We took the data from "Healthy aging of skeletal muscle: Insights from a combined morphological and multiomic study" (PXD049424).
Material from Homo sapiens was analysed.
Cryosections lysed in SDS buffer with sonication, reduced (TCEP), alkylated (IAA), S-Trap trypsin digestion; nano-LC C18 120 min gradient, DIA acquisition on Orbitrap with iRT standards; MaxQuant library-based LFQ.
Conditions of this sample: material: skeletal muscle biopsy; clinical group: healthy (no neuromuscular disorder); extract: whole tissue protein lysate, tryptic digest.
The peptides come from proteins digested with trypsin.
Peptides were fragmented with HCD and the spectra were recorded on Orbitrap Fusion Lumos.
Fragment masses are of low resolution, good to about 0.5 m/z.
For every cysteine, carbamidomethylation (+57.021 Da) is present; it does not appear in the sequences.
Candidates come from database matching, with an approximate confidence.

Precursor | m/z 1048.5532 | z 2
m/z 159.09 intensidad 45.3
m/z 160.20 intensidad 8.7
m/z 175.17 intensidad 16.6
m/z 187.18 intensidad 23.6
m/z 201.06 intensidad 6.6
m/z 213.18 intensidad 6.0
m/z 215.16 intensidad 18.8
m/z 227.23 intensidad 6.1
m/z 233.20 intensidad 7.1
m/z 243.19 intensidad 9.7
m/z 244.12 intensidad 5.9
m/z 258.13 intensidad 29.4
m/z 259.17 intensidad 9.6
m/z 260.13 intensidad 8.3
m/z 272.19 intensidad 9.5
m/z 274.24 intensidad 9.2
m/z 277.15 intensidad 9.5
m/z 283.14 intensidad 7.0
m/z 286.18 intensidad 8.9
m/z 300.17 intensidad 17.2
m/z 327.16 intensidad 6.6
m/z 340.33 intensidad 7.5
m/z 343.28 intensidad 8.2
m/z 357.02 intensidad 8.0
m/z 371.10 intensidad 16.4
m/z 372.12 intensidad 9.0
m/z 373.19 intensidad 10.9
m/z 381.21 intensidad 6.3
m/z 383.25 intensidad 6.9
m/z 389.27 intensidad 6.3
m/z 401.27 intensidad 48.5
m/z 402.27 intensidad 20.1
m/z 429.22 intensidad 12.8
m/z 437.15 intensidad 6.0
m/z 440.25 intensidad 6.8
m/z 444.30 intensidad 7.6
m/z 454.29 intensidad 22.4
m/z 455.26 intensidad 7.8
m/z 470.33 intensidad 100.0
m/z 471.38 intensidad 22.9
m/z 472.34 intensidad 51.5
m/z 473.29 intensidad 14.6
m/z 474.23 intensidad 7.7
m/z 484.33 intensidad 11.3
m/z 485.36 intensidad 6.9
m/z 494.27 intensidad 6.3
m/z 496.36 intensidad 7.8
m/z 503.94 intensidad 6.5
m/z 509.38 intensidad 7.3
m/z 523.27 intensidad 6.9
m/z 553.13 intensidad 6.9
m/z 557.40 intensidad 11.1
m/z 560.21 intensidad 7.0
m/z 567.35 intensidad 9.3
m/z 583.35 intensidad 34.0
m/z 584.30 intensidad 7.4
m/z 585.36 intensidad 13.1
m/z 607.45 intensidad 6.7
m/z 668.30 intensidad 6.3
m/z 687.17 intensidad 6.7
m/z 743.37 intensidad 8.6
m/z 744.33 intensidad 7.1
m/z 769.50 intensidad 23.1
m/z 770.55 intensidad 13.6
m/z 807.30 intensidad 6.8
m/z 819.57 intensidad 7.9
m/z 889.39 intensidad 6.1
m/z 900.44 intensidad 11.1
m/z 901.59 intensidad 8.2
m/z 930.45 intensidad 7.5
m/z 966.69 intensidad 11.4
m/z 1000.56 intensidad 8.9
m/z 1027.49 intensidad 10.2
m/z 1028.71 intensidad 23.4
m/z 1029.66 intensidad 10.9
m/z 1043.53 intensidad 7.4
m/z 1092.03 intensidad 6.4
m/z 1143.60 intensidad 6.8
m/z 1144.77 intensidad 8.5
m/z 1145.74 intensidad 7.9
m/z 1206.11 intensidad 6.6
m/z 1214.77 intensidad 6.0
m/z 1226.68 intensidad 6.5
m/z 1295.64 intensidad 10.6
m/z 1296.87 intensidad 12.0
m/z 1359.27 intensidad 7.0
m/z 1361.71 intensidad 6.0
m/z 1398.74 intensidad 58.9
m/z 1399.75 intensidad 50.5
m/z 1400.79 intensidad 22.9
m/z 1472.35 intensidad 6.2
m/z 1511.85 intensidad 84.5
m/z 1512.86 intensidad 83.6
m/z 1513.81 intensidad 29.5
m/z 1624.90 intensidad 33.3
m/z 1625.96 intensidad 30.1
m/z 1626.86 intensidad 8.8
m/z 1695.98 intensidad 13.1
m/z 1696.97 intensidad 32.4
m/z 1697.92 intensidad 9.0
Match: TLWAILDGT[-18.0106]DQMWLPVVR [50%]; TLWAILD[-18.0106]GTDQMWLPVVR [25%]; TLWAILDGTD[-18.0106]QMWLPVVR [10%]
Species: Homo sapiens | Observed mass: 2095.092 Da
Fragment annotation for the first candidate: 159.09 (imm(W)), 175.17 (y_1), 187.18 (a_2), 215.16 (b_2), 274.24 (y_2), 373.19 (a_3 or y_3), 383.25 (b_3-H2O), 401.27 (b_3), 444.30 (a_4), 454.29 (b_4-H2O), 470.33 (y_4), 471.38 (y_4 M+1), 472.34 (b_4), 473.29 (b_4 M+1), 557.40 (a_5), 567.35 (b_5-H2O), 583.35 (y_5), 584.30 (y_5 M+1), 585.36 (b_5), 769.50 (y_6), 770.55 (y_6 M+1), 900.44 (y_7), 901.59 (y_7 M+1), 1028.71 (y_8), 1029.66 (y_8 M+1), 1143.60 (y_9), 1226.68 (y_10), 1398.74 (y_12), 1399.75 (y_12 M+1), 1511.85 (y_13), 1512.86 (y_13 M+1), 1513.81 (b_13), 1624.90 (y_14), 1625.96 (y_14 M+1), 1626.86 (b_14), 1695.98 (y_15)